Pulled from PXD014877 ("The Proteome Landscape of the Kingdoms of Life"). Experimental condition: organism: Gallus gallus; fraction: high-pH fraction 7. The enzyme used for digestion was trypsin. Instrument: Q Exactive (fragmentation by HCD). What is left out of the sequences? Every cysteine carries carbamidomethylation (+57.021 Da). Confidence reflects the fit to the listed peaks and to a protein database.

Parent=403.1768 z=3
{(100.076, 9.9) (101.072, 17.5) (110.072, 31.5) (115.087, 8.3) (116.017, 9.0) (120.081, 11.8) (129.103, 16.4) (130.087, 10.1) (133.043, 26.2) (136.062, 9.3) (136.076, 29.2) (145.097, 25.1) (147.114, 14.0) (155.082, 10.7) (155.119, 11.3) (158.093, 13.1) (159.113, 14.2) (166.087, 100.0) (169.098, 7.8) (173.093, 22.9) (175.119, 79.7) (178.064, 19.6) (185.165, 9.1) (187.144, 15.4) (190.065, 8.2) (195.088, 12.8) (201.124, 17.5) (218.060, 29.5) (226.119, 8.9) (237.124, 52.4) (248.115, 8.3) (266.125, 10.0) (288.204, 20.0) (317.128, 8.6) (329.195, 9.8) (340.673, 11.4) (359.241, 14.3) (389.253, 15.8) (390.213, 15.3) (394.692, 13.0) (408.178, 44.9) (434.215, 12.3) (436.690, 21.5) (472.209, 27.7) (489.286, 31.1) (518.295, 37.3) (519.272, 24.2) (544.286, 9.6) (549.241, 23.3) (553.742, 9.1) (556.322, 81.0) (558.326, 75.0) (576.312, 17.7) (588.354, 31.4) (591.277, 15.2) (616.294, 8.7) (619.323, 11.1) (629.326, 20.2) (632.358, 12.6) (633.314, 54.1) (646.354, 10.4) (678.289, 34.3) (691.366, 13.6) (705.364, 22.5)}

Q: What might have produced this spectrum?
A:
1. TYAGHEDCVR (strong)

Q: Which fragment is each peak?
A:
175.119  y1
434.215  y3
549.241  y4
678.289  y5
408.178  y6^2+
436.690  y7^2+
472.209  y8^2+
553.742  y9^2+
158.093  y1-NH3
266.125  y4-H2O^2+
237.124  a2
110.072  immonium H
133.043  immonium C(cam)
136.076  immonium Y

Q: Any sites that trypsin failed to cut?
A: None present.

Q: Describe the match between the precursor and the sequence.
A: theoretical_mz=403.1769; error=-0.2 ppm.